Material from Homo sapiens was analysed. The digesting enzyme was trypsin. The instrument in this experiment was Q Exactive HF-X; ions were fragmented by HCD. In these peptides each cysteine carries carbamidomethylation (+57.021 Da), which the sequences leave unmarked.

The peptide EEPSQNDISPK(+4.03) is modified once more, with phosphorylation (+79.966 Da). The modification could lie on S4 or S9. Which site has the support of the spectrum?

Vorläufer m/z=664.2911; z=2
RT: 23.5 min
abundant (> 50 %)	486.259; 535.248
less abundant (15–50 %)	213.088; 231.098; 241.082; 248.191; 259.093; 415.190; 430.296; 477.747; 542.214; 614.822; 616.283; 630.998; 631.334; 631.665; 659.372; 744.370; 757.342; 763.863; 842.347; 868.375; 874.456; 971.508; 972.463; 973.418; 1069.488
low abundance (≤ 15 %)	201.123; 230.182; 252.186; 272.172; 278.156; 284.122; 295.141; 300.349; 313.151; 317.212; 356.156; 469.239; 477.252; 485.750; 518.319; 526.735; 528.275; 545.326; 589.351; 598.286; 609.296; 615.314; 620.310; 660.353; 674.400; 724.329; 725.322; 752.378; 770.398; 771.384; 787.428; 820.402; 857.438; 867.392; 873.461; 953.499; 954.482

Answer: S9 (EEPSQNDIS(+79.97)PK(+4.03)). Agreement with y3 at 415.190, y4 at 528.275 and y6 at 757.342 is found for S9 but not for S4.

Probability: 0.99
Peaks accounted for: y2-H2O (230.182), a2 (231.098), b2-H2O (241.082), y2 (248.191), b2 (259.093), y5-H2O^2+ (313.151), y3-H3PO4 (317.212), y3 (415.190), y4-H3PO4 (430.296), y9-H3PO4^2+ (486.259), y9-NH3^2+ (526.735), y4 (528.275), y9^2+ (535.248), y5-H3PO4 (545.326), y6-H3PO4 (659.372), y6 (757.342), y7-H3PO4 (787.428), y7-H2O (867.392), y7-NH3 (868.375), y8-H3PO4 (874.456), y9-H3PO4 (971.508), y9 (1069.488)